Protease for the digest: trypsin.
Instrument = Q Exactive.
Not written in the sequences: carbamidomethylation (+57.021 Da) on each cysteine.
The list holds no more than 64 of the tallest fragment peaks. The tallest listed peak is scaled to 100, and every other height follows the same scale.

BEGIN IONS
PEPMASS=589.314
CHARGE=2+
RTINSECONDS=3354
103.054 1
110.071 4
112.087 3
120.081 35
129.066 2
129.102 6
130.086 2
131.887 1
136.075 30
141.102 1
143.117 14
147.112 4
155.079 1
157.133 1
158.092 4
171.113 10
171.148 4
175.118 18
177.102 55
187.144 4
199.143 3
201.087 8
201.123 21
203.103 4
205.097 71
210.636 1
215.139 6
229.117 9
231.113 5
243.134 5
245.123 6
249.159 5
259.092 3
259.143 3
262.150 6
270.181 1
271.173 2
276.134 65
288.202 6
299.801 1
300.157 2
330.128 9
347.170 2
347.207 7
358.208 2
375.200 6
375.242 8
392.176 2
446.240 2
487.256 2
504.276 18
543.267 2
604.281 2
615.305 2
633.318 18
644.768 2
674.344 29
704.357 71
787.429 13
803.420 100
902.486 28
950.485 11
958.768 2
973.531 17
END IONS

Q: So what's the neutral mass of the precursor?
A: 1176.613 Da [(m/z − 1.00728) × 2].

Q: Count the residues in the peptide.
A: 11 residues.

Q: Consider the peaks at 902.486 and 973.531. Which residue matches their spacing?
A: Difference 71.045, in line with alanine (A) (residue mass 71.037).

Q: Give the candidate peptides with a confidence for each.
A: GFAVVAEELSR
Match probability: 99%

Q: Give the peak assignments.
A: y1 at 175.118, y2 at 262.150, y4 at 504.276, y5 at 633.318, y6 at 704.357, y7 at 803.420, y8 at 902.486, y9 at 973.531, b2 at 205.097, b3 at 276.134, b4 at 375.200, b7 at 674.344, y1-NH3 at 158.092, y2-NH3 at 245.123, y3-NH3 at 358.208, y4-NH3 at 487.256, y5-H2O at 615.305, a2 at 177.102, a4 at 347.207, int. AV-CO at 143.117, int. AV at 171.113, int. VV-CO at 171.148, int. VV at 199.143, int. AE at 201.087, int. LS at 201.123, int. EL-CO at 215.139, int. EL at 243.134, int. EE at 259.092, int. AVV at 270.181, int. VAE at 300.157, int. AEE at 330.128, Imm-R-NH3 at 112.087, Imm-F at 120.081

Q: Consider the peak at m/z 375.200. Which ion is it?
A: The peak at m/z 375.200 is b4: the first 4 residues (GFAV), charge 1+.

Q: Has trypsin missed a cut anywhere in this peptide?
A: No missed sites.

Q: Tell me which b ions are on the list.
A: b2, b3, b4 and b7.

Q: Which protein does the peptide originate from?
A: Methyl-accepting transducer domain-containing protein (HMPREF9195_00425, A0AA87TFN5, Treponema medium), residues 483 to 493.